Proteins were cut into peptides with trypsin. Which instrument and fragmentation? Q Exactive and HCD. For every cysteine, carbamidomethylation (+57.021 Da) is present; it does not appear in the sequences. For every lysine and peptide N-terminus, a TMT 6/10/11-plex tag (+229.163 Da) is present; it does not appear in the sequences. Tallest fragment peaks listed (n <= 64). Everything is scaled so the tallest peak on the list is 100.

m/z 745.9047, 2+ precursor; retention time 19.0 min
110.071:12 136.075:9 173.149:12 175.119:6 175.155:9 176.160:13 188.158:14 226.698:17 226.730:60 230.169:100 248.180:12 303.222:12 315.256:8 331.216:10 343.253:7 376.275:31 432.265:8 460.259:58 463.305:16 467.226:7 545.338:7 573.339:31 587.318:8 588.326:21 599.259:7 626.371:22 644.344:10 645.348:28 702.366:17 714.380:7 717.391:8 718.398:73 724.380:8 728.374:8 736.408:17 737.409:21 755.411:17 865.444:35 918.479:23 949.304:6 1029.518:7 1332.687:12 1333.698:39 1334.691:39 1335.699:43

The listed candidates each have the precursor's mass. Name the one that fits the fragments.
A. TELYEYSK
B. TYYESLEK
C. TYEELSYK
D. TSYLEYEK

Answer: A

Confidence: 0.99
Peak assignments:
  230.169 intact tag
  718.398 b4-H2O
  460.259 b2
  865.444 b5
  573.339 b3
  376.275 y1
  918.479 y5
  626.371 y3
  737.409 precursor-NH3++
  736.408 b4
  755.411 y4
  463.305 y2
  303.222 a1
  331.216 b1
  136.075 immonium Y
  432.265 a2
  545.338 a3